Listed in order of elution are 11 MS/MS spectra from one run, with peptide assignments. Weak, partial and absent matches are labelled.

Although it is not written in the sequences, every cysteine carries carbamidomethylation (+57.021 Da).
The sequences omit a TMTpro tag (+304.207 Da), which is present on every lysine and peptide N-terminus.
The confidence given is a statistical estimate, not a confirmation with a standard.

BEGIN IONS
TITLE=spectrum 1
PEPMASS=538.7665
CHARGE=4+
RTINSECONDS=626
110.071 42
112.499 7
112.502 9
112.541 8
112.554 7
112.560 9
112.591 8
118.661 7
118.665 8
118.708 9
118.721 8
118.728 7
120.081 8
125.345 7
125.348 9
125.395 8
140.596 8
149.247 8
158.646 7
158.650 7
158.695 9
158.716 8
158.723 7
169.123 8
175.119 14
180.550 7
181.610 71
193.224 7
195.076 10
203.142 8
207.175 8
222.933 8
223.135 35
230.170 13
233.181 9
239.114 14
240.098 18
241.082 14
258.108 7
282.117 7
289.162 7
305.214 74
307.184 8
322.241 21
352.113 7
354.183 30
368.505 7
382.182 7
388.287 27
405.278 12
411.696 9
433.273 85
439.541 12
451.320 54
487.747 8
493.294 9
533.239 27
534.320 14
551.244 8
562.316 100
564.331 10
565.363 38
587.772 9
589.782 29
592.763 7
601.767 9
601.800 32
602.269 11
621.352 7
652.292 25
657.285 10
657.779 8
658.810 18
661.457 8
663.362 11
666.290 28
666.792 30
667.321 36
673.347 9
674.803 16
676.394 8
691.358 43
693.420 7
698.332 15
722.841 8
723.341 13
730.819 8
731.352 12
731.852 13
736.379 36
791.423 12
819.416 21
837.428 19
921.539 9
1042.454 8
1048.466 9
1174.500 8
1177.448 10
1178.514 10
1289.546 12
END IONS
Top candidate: QEEQMETEQQNK and a sodium ion in place of a proton (+21.982 Da), position not fixed by the fragments - 0.90
Explained peaks: tag ion at 305.214 | a1 at 405.278 | b1 at 433.273 | y1 at 451.320 | a2 at 534.320 | b2 at 562.316 | y2 at 565.363 | y7²⁺ at 601.800 | y8-NH3²⁺ at 658.810 | a3 at 663.362 | y8²⁺ at 667.321 | b3-H2O at 673.347 | y3-NH3 at 676.394 | b3 at 691.358 | y3 at 693.420 | y9-NH3²⁺ at 722.841 | y9-NH3²⁺ iso1 at 723.341 | y9²⁺ at 731.352 | y9²⁺ iso1 at 731.852 | a4 at 791.423 | b4 at 819.416

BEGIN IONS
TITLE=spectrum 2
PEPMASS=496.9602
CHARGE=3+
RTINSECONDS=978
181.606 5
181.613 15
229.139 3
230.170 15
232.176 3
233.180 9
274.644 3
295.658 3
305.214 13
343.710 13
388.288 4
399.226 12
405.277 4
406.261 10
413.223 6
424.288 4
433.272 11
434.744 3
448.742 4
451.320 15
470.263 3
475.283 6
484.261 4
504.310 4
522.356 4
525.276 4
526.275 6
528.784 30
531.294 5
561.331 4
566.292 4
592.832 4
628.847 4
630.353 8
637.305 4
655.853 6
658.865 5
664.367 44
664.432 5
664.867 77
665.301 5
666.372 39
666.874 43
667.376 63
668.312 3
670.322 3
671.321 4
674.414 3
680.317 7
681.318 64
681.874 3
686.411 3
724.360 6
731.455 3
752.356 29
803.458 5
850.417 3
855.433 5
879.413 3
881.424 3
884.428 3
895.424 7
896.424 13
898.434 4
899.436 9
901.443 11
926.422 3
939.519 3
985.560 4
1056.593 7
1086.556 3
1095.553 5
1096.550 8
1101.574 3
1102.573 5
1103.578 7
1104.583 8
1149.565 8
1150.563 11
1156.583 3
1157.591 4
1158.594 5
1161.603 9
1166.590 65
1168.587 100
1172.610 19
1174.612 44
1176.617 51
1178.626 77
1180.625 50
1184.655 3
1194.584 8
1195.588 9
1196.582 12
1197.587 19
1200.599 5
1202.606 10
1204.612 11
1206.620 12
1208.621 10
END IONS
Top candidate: not identified

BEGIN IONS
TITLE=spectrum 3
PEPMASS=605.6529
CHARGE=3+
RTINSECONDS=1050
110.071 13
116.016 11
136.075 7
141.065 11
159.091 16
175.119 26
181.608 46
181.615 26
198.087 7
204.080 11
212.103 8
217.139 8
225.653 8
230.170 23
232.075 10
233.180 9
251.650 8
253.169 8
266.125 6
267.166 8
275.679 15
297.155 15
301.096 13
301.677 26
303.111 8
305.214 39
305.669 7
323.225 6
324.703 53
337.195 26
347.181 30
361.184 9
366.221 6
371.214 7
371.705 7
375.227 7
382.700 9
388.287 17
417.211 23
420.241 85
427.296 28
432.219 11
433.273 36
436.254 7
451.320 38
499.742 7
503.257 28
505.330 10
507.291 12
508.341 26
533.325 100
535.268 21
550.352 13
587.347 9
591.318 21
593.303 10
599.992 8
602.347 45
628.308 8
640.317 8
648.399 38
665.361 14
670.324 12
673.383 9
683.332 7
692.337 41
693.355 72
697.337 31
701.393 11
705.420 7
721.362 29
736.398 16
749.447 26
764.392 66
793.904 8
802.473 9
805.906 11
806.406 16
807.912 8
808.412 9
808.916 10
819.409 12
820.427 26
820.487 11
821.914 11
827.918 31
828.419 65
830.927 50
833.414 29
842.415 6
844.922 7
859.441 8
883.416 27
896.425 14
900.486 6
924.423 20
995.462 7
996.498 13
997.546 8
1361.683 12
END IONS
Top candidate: DICACAATGT(-h2o)GK - 0.85
Explained peaks: int. GT(-h2o)G at 198.087 | int. ACA at 303.111 | tag ion at 305.214 | y4²⁺ at 324.703 | y5-H2O²⁺ at 366.221 | y5²⁺ at 375.227 | b1 at 420.241 | y1 at 451.320 | a2 at 505.330 | y2 at 508.341 | b2 at 533.325 | y4 at 648.399 | a3 at 665.361 | b3 at 693.355 | a4 at 736.398 | y5 at 749.447 | b4 at 764.392 | y6-H2O at 802.473 | y6 at 820.487 | a5 at 896.425 | b5 at 924.423 | b6 at 995.462

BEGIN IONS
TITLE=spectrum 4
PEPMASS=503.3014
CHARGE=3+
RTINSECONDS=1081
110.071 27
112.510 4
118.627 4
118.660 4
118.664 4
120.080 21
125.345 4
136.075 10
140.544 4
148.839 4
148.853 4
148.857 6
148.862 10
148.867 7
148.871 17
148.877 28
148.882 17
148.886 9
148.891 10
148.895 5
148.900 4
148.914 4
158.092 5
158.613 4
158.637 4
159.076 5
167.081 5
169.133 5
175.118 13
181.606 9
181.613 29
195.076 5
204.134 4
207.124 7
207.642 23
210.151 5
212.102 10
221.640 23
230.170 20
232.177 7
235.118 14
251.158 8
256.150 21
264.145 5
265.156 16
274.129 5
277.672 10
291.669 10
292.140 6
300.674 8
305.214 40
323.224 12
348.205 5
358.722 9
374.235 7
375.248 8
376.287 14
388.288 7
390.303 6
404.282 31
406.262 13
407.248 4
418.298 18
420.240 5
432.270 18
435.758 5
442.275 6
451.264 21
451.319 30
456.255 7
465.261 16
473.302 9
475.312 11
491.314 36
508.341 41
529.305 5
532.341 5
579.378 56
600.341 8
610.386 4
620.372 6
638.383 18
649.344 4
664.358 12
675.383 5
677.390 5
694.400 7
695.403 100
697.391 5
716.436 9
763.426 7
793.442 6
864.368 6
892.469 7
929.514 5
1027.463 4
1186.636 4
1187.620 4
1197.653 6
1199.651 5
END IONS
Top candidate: VSFGPHAGK - 0.99
Explained peaks: Imm-H at 110.071 | Imm-F at 120.080 | int. GPH at 292.140 | tag ion at 305.214 | y4²⁺ at 358.722 | a1 at 376.287 | b1 at 404.282 | y5²⁺ at 407.248 | y6²⁺ at 435.758 | y1 at 451.319 | b6-H2O²⁺ at 456.255 | b6²⁺ at 465.261 | b2-H2O at 473.302 | b2 at 491.314 | y2 at 508.341 | y3 at 579.378 | a3 at 610.386 | b3-H2O at 620.372 | b3 at 638.383 | b4-H2O at 677.390 | b4 at 695.403 | y4 at 716.436 | b6 at 929.514

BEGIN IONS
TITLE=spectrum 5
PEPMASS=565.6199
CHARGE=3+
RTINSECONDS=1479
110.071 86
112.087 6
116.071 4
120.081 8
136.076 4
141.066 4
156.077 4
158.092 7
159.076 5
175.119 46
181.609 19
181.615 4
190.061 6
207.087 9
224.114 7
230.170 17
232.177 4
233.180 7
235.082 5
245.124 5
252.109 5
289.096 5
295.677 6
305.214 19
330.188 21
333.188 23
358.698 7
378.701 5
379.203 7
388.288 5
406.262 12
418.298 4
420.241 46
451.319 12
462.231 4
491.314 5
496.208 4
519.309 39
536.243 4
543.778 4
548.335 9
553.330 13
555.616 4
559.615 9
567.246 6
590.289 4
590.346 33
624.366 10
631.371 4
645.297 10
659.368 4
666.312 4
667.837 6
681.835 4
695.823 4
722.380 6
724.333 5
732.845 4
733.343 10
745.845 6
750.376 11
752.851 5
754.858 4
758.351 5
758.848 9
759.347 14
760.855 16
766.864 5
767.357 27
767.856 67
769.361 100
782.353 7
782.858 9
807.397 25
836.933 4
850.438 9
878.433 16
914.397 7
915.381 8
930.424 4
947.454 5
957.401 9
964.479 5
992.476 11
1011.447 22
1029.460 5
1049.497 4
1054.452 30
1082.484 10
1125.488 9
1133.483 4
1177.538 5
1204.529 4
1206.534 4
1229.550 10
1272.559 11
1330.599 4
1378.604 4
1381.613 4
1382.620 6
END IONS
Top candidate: no reliable match

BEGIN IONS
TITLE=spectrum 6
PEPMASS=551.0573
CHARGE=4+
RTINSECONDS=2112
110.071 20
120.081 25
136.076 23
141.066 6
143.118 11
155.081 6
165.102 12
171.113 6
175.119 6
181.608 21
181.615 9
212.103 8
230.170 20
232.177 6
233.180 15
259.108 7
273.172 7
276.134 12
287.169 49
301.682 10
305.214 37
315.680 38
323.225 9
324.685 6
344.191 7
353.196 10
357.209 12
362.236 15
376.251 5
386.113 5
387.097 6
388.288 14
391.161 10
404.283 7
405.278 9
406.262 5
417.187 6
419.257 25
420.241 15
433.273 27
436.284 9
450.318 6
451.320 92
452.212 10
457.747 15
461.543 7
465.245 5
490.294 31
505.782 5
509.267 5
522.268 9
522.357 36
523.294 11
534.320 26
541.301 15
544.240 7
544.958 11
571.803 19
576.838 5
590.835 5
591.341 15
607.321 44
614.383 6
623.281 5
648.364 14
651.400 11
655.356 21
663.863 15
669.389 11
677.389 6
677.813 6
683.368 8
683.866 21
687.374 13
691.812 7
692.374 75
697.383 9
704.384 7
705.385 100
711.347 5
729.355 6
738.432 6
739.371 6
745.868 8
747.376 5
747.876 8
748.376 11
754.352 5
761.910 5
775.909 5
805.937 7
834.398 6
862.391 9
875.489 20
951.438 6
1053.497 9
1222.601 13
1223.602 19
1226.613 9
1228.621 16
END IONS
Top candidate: GAGTGGLGLAVEGPSEAK + a sodium ion in place of a proton (+21.982 Da) (site open) - 0.90
Explained peaks: int. GL-CO at 143.118 | int. GP at 155.081 | int. GL at 171.113 | tag ion at 305.214 | b1 at 362.236 | a2 at 405.278 | b2 at 433.273 | y1 at 451.320 | b3 at 490.294 | y7²⁺ at 522.268 | y2 at 522.357 | y8²⁺ at 571.803 | b4 at 591.341 | y9²⁺ at 607.321 | b5 at 648.364 | y3 at 651.400 | y10-NH3²⁺ at 655.356 | y10²⁺ at 663.863 | a6 at 677.389 | y11-H2O²⁺ at 683.368 | y11-NH3²⁺ at 683.866 | b6-H2O at 687.374 | y11²⁺ at 692.374 | b6 at 705.385 | y4 at 738.432 | y14²⁺ at 805.937 | b8 at 875.489

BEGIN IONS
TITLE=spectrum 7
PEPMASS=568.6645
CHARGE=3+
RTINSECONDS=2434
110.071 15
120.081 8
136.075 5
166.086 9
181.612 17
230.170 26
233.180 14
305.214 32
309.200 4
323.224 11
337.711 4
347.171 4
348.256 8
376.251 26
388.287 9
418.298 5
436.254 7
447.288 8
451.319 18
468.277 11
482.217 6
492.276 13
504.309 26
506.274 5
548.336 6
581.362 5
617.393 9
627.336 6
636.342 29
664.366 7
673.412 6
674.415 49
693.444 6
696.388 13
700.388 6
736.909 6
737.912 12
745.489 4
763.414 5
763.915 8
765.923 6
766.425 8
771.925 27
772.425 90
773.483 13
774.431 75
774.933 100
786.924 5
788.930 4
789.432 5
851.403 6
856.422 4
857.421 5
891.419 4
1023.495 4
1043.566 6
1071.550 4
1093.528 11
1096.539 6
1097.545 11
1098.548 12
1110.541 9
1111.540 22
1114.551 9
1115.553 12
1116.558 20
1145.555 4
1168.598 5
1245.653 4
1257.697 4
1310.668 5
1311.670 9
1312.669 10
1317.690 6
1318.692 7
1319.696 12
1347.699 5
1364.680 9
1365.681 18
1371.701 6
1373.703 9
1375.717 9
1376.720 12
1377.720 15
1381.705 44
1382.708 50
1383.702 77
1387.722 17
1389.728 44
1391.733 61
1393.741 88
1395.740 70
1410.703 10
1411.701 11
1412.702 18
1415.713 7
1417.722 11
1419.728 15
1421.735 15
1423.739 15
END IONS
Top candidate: AATLAQELEK, carrying a sodium ion in place of a proton (+21.982 Da) at an undetermined site - 0.30
Explained peaks: tag ion at 305.214 | a1 at 348.256 | b1 at 376.251 | b2 at 447.288 | y1 at 451.319 | b3 at 548.336 | y3 at 693.444 | y6 at 1043.566 | y8 at 1257.697

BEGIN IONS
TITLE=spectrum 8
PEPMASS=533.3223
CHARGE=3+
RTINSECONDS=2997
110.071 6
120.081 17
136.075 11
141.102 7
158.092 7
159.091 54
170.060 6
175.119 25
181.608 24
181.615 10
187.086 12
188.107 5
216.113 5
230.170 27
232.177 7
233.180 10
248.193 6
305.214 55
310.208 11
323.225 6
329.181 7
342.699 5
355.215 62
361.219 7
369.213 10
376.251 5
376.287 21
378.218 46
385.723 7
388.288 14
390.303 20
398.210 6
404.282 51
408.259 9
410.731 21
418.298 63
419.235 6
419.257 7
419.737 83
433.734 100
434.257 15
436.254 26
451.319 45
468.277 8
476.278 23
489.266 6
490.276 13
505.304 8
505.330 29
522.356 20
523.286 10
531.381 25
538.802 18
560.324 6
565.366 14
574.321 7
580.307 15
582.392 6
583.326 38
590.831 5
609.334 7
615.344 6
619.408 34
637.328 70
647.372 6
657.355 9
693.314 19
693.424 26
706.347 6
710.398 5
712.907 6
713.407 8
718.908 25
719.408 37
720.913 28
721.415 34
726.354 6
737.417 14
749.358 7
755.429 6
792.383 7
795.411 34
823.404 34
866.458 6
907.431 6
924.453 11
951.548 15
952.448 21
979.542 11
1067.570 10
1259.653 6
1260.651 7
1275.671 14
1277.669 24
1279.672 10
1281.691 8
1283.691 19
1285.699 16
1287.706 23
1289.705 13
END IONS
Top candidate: LLPAELPAK with a calcium ion in place of two protons (+37.947 Da); the site is not settled - 0.90
Explained peaks: tag ion at 305.214 | y3²⁺ at 310.208 | a1 at 390.303 | b1 at 418.298 | y1 at 451.319 | y2-NH3 at 505.330 | y2 at 522.356 | b2 at 531.381 | y8²⁺ at 590.831 | y3 at 619.408 | b5 at 866.458 | a6 at 951.548 | b6 at 979.542 | y7 at 1067.570

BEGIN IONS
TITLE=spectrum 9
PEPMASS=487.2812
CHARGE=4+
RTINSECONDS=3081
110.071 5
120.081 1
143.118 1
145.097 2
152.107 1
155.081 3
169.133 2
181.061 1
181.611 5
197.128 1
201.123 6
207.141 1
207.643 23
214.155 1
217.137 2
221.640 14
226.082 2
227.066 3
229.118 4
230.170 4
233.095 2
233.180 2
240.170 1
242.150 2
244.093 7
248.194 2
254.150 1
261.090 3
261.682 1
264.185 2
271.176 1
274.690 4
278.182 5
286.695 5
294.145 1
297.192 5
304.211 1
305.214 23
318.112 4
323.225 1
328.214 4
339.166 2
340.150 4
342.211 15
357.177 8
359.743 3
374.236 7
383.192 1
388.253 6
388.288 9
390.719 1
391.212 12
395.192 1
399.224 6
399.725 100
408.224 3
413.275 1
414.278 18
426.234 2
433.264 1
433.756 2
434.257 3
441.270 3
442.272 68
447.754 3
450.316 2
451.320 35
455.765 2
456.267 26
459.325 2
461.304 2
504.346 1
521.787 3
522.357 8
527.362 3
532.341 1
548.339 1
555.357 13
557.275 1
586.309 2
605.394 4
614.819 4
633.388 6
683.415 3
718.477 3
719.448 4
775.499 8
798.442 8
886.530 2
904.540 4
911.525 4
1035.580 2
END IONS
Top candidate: HLQDLMEGLT(-h2o)AK - 0.90
Explained peaks: Imm-H at 110.071 | int. T(-h2o)A at 155.081 | int. LT(-h2o)-CO at 169.133 | int. LT(-h2o) at 197.128 | int. DL-CO at 201.123 | int. LQ-CO at 214.155 | b1²⁺ at 221.640 | int. DL at 229.118 | int. ME-CO at 233.095 | int. LQ at 242.150 | int. QD at 244.093 | int. GLT(-h2o) at 254.150 | int. ME at 261.090 | y2²⁺ at 261.682 | b2²⁺ at 278.182 | tag ion at 305.214 | int. MEG at 318.112 | b3²⁺ at 342.211 | int. LQD at 357.177 | y4²⁺ at 359.743 | int. EGLT(-h2o) at 383.192 | y5²⁺ at 388.253 | b4-H2O²⁺ at 390.719 | b4-NH3²⁺ at 391.212 | b4²⁺ at 399.725 | a1 at 414.278 | b1 at 442.272 | b5-NH3²⁺ at 447.754 | y1 at 451.320 | b5²⁺ at 456.267 | y2-H2O at 504.346 | b6²⁺ at 521.787 | y2 at 522.357 | a2 at 527.362 | b2 at 555.357 | b7²⁺ at 586.309 | y3 at 605.394 | b8²⁺ at 614.819 | b3 at 683.415 | y4 at 718.477 | y5 at 775.499 | b4 at 798.442 | y6-H2O at 886.530 | y6 at 904.540 | b5 at 911.525 | y7 at 1035.580

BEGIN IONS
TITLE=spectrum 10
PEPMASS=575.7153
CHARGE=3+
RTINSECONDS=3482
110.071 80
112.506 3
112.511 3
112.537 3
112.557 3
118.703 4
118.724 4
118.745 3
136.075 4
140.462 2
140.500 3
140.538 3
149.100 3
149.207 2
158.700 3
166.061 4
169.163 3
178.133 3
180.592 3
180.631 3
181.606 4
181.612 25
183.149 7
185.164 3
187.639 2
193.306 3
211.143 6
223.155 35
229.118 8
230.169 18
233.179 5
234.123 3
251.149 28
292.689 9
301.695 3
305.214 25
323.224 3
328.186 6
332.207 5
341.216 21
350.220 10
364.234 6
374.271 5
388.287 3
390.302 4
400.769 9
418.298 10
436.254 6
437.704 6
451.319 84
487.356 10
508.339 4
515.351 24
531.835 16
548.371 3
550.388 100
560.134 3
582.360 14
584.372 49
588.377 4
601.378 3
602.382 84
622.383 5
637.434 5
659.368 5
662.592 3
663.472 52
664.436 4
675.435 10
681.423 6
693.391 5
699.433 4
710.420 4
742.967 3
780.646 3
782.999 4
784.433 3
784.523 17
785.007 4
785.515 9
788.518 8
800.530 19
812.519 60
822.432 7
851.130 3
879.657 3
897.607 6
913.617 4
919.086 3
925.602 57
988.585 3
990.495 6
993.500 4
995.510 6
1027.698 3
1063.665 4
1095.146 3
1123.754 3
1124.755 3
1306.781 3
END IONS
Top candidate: PLSPILHIVK - 0.99
Explained peaks: Imm-H at 110.071 | int. PI-CO at 183.149 | int. PI at 211.143 | int. LH-CO at 223.155 | int. LH at 251.149 | tag ion at 305.214 | int. HIV at 350.220 | int. ILH at 364.234 | a1 at 374.271 | y4²⁺ at 400.769 | y1 at 451.319 | a2 at 487.356 | b2 at 515.351 | b7²⁺ at 531.835 | y2 at 550.388 | b3-H2O at 584.372 | b8²⁺ at 588.377 | b3 at 602.382 | y3 at 663.472 | b4-H2O at 681.423 | b4 at 699.433 | a5 at 784.523 | y4 at 800.530 | b5 at 812.519 | a6 at 897.607 | y5 at 913.617 | b6 at 925.602 | y7 at 1123.754 | y7 iso1 at 1124.755

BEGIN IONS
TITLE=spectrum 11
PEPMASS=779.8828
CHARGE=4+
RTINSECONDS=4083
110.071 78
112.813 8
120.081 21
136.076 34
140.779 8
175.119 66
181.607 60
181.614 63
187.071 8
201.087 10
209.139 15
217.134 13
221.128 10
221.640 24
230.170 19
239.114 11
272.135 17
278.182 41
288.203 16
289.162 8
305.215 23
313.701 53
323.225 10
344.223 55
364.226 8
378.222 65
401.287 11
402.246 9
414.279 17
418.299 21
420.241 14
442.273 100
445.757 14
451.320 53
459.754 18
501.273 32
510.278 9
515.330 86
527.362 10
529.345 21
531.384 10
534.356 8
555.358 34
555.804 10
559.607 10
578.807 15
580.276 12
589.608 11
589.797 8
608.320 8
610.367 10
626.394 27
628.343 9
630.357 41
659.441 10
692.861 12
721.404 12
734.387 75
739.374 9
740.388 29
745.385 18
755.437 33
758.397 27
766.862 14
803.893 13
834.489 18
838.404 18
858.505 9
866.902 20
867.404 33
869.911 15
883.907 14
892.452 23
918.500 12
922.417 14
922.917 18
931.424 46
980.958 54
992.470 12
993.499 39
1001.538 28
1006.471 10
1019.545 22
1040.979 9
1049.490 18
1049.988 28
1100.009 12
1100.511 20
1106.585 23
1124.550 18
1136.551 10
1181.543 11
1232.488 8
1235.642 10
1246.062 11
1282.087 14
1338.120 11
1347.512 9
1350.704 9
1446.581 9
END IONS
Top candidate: HLAEYTHVEAECPFLTFDDLLNR with a sodium ion in place of a proton (+21.982 Da); the site is not settled - 0.90
Explained peaks: Imm-H at 110.071 | Imm-F at 120.081 | Imm-Y at 136.076 | y1 at 175.119 | int. AE at 201.087 | b1²⁺ at 221.640 | int. TH at 239.114 | y2-NH3 at 272.135 | b2²⁺ at 278.182 | y2 at 289.162 | tag ion at 305.215 | b3²⁺ at 313.701 | b4²⁺ at 378.222 | y3 at 402.246 | a1 at 414.279 | b1 at 442.273 | b5²⁺ at 459.754 | b6-H2O²⁺ at 501.273 | b6²⁺ at 510.278 | y4 at 515.330 | a2 at 527.362 | b2 at 555.358 | b7²⁺ at 578.807 | b12³⁺ at 589.608 | b3 at 626.394 | b8²⁺ at 628.343 | y5 at 630.357 | b9²⁺ at 692.861 | y6 at 745.385 | b4 at 755.437 | b11²⁺ at 803.893 | y14²⁺ at 866.902 | y14²⁺ iso1 at 867.404 | b12²⁺ at 883.907 | y7 at 892.452 | b5 at 918.500 | y15-H2O²⁺ at 922.417 | y15-NH3²⁺ at 922.917 | y15²⁺ at 931.424 | y16²⁺ at 980.958 | y8 at 993.499 | b6-H2O at 1001.538 | b6 at 1019.545 | y17-NH3²⁺ at 1040.979 | y17²⁺ at 1049.490 | y17²⁺ iso1 at 1049.988 | y18²⁺ at 1100.009 | y18²⁺ iso1 at 1100.511 | y9 at 1106.585 | y19²⁺ at 1181.543 | y10-H2O at 1235.642 | y20²⁺ at 1246.062 | y22²⁺ at 1338.120 | y11 at 1350.704

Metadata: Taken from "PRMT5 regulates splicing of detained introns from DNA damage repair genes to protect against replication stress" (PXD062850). Sample species: Homo sapiens. Digest: trypsin. MS/MS on Orbitrap Eclipse, fragmentation by HCD.